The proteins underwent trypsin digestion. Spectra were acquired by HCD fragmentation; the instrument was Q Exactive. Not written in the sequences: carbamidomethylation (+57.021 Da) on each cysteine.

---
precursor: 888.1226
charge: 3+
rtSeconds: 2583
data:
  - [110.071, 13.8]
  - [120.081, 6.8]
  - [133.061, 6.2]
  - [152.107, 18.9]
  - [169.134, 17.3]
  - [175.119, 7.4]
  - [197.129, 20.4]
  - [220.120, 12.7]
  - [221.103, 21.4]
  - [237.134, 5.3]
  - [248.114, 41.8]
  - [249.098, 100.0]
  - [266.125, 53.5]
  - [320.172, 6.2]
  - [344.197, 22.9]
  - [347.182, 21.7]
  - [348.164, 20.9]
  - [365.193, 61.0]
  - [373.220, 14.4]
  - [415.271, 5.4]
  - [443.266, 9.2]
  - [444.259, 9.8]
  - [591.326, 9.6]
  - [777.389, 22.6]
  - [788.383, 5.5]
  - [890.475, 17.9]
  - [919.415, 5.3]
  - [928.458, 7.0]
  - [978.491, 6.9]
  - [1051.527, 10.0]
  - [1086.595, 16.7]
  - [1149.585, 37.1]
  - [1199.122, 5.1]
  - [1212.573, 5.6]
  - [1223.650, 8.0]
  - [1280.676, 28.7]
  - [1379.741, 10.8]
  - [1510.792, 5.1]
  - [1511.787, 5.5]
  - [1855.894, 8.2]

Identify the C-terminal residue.
R, that is, arginine.

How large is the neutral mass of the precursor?
Applying (m/z − 1.00728) × 3 yields 2661.346 Da.

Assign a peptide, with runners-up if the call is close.
QHVPVFVTDEMVGHK[Crotonyl]LGEFAPTR
Confidence in the match: near certain, 99%
Other contenders: nothing close

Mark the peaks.
110.07 -> immonium H, 120.08 -> immonium F, 169.13 -> internal VP-CO, 175.12 -> y1, 197.13 -> internal VP, 237.13 -> internal HV, 248.11 -> b2-H2O, 249.10 -> b2-NH3, 266.13 -> b2, 344.20 -> internal PVF, 347.18 -> b3-H2O, 348.16 -> b3-NH3, 365.19 -> b3, 373.22 -> y3, 443.27 -> internal VPVF, 444.26 -> y4, 591.33 -> y5, 777.39 -> y7, 890.48 -> y8, 928.46 -> y16++, 1051.53 -> y18++, 1086.60 -> y9, 1149.59 -> y20++, 1199.12 -> y21++, 1223.65 -> y10, 1280.68 -> y11, 1379.74 -> y12, 1510.79 -> y13, 1511.79 -> y13 isotope, 1855.89 -> y16